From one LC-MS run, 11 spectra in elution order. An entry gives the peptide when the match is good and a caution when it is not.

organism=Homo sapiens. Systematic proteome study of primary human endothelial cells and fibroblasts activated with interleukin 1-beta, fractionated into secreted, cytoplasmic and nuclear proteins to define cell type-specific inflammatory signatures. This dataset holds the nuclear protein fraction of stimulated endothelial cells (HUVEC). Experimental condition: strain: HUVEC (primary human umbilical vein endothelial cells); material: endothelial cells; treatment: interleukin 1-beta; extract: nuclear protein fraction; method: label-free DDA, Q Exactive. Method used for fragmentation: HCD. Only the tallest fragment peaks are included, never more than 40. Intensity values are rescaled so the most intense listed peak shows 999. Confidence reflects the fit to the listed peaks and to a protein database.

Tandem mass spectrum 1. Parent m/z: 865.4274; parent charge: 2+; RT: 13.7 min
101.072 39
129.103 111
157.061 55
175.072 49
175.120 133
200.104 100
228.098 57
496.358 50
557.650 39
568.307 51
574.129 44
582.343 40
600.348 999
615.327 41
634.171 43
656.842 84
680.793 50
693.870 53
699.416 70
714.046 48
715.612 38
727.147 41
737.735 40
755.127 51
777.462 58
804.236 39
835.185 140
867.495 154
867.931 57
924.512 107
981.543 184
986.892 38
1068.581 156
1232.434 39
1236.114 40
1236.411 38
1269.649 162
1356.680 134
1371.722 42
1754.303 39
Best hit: SSAQSGGSSGGPAVPTVQR [confident, 99%]
Modifications: none
Explained intensity: 65%
Order taken from the database: A3-Q4, G6-S8, P12-A13, P15-Q18
Marked peaks: y(5) 600.348 | y(10) 981.543 | y(14) 1269.649 | y(11) 1068.581 | y(8) 867.495 | y(15) 1356.680 | y(1) 175.120 | y(9) 924.512 | internal-AQ 200.104 | y(6) 699.416 | b(3)-H2O 228.098 | b(2)-H2O 157.061 | b(2) 175.072 | y(5)-H2O 582.343 | immonium Q 101.072

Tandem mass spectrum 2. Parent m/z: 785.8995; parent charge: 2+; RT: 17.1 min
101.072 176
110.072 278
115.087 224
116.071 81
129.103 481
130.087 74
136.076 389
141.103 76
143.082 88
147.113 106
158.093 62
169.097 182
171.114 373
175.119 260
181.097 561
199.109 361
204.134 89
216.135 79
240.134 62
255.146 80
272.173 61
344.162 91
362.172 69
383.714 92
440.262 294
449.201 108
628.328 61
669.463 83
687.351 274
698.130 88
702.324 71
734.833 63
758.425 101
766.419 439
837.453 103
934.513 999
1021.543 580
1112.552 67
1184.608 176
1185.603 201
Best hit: STPTYSPAPTQPAPR [confident, 99%]
Modifications: none
Explained intensity: 71%
Order taken from the database: S1-T4, P9-Q11, P12-A13
Marked peaks: y(9) 934.513 | y(10) 1021.543 | internal-TP-H2O 181.097 | y(7) 766.419 | immonium Y 136.076 | internal-TP-CO 171.114 | internal-TP 199.109 | y(4) 440.262 | y(1) 175.119 | y(11) isotope 1185.603 | internal-PA 169.097 | immonium Q 101.072 | y(11) 1184.608 | internal-PTYS 449.201 | y(8) 837.453 | y(7)++ 383.714 | internal-PTY-H2O 344.162 | y(2)-NH3 255.146 | internal-PA-CO 141.103 | internal-PTY 362.172 | y(1)-NH3 158.093 | y(2) 272.173

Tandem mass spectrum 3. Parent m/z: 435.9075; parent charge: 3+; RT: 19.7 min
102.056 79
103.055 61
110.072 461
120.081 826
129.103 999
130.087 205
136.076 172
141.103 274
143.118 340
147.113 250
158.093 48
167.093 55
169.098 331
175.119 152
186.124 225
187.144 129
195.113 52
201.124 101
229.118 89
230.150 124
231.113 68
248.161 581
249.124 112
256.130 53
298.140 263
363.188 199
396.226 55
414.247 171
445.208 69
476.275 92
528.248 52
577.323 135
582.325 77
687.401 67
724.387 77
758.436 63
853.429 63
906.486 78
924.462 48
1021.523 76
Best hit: VGKPAEFTIDTK [confident, 99%]
Modifications: none
Explained intensity: 73%
Order taken from the database: V1-K3
Marked peaks: a(2) 129.103 | immonium F 120.081 | y(2) 248.161 | internal-PA 169.098 | internal-PA-CO 141.103 | internal-PAE 298.140 | y(1) 147.113 | internal-GK 186.124 | y(1)-NH3 130.087 | y(3) 363.188 | y(5) 577.323 | y(2)-H2O 230.150 | internal-FT 249.124 | internal-ID-CO 201.124 | y(4) 476.275 | internal-ID 229.118 | immonium E 102.056 | b(6) 582.325 | y(6) 724.387 | y(9) 1021.523 | internal-PAEF 445.208 | internal-FT-H2O 231.113 | y(7) 853.429 | y(8) 924.462

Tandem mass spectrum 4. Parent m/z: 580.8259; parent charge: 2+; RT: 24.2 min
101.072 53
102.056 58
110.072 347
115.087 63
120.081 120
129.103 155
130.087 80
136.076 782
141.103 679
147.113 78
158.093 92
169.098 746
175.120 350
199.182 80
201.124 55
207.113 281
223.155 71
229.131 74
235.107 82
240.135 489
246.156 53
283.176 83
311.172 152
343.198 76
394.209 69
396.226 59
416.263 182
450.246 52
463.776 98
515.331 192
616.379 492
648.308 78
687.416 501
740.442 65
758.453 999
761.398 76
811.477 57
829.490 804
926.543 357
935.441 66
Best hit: YAPAAATVAVAR [confident, 99%]
Modifications: none
Explained intensity: 83%
Order taken from the database: Y1-A2, A9-V10
Marked peaks: y(8) 758.453 | y(9) 829.490 | immonium Y 136.076 | internal-AP 169.098 | internal-AP-CO 141.103 | y(7) 687.416 | y(6) 616.379 | internal-APA 240.135 | y(10) 926.543 | y(1) 175.120 | a(2) 207.113 | y(5) 515.331 | y(4) 416.263 | internal-APAA 311.172 | y(10)++ 463.776 | y(1)-NH3 158.093 | b(2) 235.107 | internal-AATV 343.198 | y(2)-NH3 229.131 | y(8)-H2O 740.442 | y(9)-H2O 811.477 | internal-TV 201.124 | y(2) 246.156

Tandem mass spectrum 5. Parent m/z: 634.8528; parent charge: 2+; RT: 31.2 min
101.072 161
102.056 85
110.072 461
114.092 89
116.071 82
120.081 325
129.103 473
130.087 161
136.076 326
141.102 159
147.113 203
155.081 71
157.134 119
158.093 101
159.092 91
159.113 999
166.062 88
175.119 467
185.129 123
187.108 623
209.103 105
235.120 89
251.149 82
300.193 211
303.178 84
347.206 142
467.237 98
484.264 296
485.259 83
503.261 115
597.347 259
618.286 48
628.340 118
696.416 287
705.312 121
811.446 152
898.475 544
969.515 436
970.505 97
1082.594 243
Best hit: SVLASDVIHATR [confident, 99%]
Modifications: none
Explained intensity: 66%
Order taken from the database: S1-V2, A10-T11
Marked peaks: a(2) 159.113 | b(2) 187.108 | y(8) 898.475 | y(1) 175.119 | immonium H 110.072 | y(9) 969.515 | y(4) 484.264 | y(6) 696.416 | y(5) 597.347 | y(10) 1082.594 | b(3) 300.193 | y(7) 811.446 | y(3) 347.206 | internal-LA 185.129 | internal-LA-CO 157.134 | internal-HA 209.103 | y(1)-NH3 158.093 | y(4)-NH3 467.237 | y(9)++ 485.259 | internal-IH 251.149

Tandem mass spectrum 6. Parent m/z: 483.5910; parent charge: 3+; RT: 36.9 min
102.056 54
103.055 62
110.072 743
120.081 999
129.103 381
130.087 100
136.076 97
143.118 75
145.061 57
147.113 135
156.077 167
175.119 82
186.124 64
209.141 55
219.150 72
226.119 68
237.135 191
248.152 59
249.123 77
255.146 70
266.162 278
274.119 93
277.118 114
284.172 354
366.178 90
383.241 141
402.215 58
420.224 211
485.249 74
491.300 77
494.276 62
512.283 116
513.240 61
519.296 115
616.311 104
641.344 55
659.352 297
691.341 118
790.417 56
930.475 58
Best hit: KGSFVN(+0.98)GVFEVHK [confident, 99%]
Modifications: deamidation on N6
Explained intensity: 85%
Order taken from the database: K1-G2, S3-F4, N6-G7
Marked peaks: immonium F 120.081 | immonium H 110.072 | y(1)-H2O 129.103 | y(2) 284.172 | y(5) 659.352 | y(2)-H2O 266.162 | b(4) 420.224 | internal-VH 237.135 | y(3) 383.241 | y(1) 147.113 | b(7) 691.341 | y(4) 512.283 | b(5) 519.296 | internal-FE 277.118 | b(6)-H2O 616.311 | y(1)-NH3 130.087 | internal-EVH 366.178 | a(5) 491.300 | internal-FE-CO 249.123 | b(3)-H2O 255.146 | b(2) 186.124 | y(4)-H2O 494.276 | b(4)-H2O 402.215 | y(8) 930.475 | internal-GS 145.061 | b(8) 790.417 | y(5)-H2O 641.344 | internal-VH-CO 209.141 | immonium E 102.056

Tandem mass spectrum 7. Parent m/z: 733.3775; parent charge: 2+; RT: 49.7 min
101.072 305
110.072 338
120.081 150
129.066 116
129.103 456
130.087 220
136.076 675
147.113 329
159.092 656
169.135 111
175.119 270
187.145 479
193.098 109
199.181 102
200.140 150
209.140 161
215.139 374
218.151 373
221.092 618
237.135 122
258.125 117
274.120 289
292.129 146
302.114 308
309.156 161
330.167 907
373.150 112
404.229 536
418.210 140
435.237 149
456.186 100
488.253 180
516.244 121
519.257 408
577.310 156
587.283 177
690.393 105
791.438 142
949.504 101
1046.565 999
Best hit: YGAQPSATLAAPYR [confident, 99%]
Modifications: none
Explained intensity: 37%
Order taken from the database: Y1-G2, S6-A7, P12-Y13
Marked peaks: y(10) 1046.565 | immonium Y 136.076 | b(2) 221.092 | immonium Q 101.072 | b(3)-H2O 274.120 | y(1) 175.119 | y(5) 577.310 | y(3) 435.237 | b(3) 292.129 | y(7) 791.438 | y(3)-NH3 418.210 | a(2) 193.098 | y(6) 690.393 | y(9) 949.504

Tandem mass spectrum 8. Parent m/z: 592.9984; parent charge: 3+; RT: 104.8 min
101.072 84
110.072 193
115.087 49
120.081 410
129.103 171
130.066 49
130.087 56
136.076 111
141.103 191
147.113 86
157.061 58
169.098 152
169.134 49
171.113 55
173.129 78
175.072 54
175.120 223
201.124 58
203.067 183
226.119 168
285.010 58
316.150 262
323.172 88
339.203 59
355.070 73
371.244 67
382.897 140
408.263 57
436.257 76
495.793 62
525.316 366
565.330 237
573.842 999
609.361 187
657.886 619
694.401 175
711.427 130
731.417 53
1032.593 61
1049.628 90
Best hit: SDLFPAPPQIPSRPVR [confident, 99%]
Modifications: none
Explained intensity: 78%
Order taken from the database: S1-D2, P8-I10, P11-R13, P14-V15
Marked peaks: y(10)++ 573.842 | y(12)++ 657.886 | immonium F 120.081 | y(9)++ 525.316 | b(3) 316.150 | y(10)-NH3++ 565.330 | y(1) 175.120 | internal-PA-CO 141.103 | y(11)++ 609.361 | b(2) 203.067 | y(6)-NH3 694.401 | internal-PQ 226.119 | internal-PA 169.098 | y(6) 711.427 | y(9) 1049.628 | internal-PPQ 323.172 | immonium Q 101.072 | internal-PPQI 436.257 | y(3) 371.244 | y(9)-NH3 1032.593 | internal-PQI 339.203 | a(2) 175.072 | y(13)++ 731.417

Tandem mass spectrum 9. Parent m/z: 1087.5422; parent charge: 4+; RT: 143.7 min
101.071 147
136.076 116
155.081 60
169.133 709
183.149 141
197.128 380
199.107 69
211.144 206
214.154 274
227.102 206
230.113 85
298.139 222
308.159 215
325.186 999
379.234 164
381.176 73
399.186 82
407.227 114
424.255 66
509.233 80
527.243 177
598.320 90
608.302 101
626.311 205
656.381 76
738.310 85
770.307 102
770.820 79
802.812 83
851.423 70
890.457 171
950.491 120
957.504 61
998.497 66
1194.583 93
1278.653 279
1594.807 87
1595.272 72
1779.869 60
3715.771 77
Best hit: (-17.03)-QVPVQPEATQVPLVSSTSEGYTASQPLYQPSHATEQRPQK [tentative, 60%]
Marked peaks: y(11) 1278.653 | b(3) 308.159 | y(15)++ 890.457 | a(4) 379.234 | immonium Q 101.071 | immonium Y 136.076 | b(4) 407.227 | y(5) 656.381 | y(8) 957.504

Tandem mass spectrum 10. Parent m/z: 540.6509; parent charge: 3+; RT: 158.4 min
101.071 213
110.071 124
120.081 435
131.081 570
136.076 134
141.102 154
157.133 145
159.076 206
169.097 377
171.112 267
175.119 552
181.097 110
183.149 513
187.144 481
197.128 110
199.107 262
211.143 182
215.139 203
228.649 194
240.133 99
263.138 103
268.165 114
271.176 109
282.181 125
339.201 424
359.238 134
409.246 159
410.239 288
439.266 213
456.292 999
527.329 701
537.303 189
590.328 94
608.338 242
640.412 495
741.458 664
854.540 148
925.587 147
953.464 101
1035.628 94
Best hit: SAPTPIQALTLAPAIR [fairly confident, 90%]
Modifications: none
Explained intensity: 89%
Order taken from the database: S1-A2, P3-Q7, A14-I15
Marked peaks: y(4) 456.292 | y(5) 527.329 | y(7) 741.458 | a(2) 131.081 | y(1) 175.119 | internal-PI-CO 183.149 | y(6) 640.412 | internal-LT-CO 187.144 | internal-PIQ 339.201 | internal-AP 169.097 | internal-PIQA 410.239 | internal-PT-CO 171.112 | internal-PT 199.107 | internal-PTPIQA 608.338 | immonium Q 101.071 | y(4)-NH3 439.266 | b(2) 159.076 | internal-LT 215.139 | y(4)++ 228.649 | internal-PTPIQ 537.303 | internal-PI 211.143 | internal-PTPI 409.246 | internal-AP-CO 141.102 | y(8) 854.540 | y(9) 925.587 | y(3) 359.238 | internal-LAP 282.181 | internal-LT-H2O 197.128 | internal-PT-H2O 181.097 | y(2)-NH3 271.176 | internal-APA 240.133 | y(10)-H2O 1035.628

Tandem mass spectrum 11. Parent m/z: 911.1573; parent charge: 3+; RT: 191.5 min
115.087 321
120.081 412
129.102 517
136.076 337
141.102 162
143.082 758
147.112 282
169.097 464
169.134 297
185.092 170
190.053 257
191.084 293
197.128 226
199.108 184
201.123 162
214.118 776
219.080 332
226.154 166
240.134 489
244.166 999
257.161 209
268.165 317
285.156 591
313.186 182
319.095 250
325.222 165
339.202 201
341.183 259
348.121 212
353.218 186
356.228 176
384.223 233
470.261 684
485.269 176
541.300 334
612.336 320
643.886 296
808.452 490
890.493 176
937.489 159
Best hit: AAAAVTPAAIAAATTTLAQEEPVAAPEPK [fairly confident, 90%]
Modifications: none
Explained intensity: 78%
Order taken from the database: P7-E20, P22-V23, P26-E27
Marked peaks: y(2) 244.166 | b(3) 214.118 | b(2) 143.082 | y(4) 470.261 | b(4) 285.156 | y(1)-H2O 129.102 | y(8) 808.452 | internal-PAA 240.134 | internal-PA 169.097 | y(5) 541.300 | a(2) 115.087 | y(6) 612.336 | internal-PVA 268.165 | internal-PV-CO 169.134 | y(1) 147.112 | internal-TPAA 341.183 | b(5) 384.223 | internal-PV 197.128 | a(4) 257.161 | internal-PVAA 339.202 | internal-PAAI 353.218 | internal-TP 199.108 | internal-LAQ 313.186 | b(6) 485.269 | a(5) 356.228 | y(2)-H2O 226.154 | internal-PA-CO 141.102 | internal-VT 201.123 | y(9) 937.489